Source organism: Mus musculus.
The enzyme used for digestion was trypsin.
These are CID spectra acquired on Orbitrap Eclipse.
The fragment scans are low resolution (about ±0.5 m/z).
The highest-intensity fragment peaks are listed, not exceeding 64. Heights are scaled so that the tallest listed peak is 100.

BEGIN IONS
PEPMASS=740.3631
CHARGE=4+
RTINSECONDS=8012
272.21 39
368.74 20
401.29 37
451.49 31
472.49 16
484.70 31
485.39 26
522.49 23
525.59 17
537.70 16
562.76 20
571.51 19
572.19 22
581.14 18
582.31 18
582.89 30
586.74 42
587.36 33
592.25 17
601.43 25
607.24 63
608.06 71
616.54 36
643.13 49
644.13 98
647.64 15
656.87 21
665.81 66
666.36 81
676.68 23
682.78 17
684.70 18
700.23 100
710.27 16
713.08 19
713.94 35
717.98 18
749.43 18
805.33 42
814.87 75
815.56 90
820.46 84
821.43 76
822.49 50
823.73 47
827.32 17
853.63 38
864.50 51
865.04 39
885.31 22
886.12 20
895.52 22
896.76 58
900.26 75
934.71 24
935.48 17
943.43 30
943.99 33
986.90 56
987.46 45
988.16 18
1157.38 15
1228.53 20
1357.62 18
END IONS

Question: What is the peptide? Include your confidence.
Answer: [+304.2071]-YNPGSYSSAVPLLC[+57.0215]SYFFEAEPR [0.99]

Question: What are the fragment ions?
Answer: 814.87 [y13^2] | 900.26 [y15^2] | 864.50 [y14^2] | 987.46 [y17^2] | 272.21 [y2] | 401.29 [y3] | 943.43 [y16^2] | 601.43 [y5] | 934.71 [y16-H2O^2] | 895.52 [y7] | 581.14 [b8^2] | 472.49 [y4] | 710.27 [y11^2]

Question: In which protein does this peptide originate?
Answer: Retinol-binding protein 3 (Rbp3, P49194), residues 782 to 804.

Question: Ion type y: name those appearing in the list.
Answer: y2, y3, y4, y5, y7, y11, y13, y14, y15, y16 and y17.

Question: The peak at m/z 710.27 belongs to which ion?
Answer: The peak at m/z 710.27 is assigned to y11^2, which represents the last 11 residues (LCSYFFEAEPR), charge 2+.

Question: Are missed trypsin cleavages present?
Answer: It has none.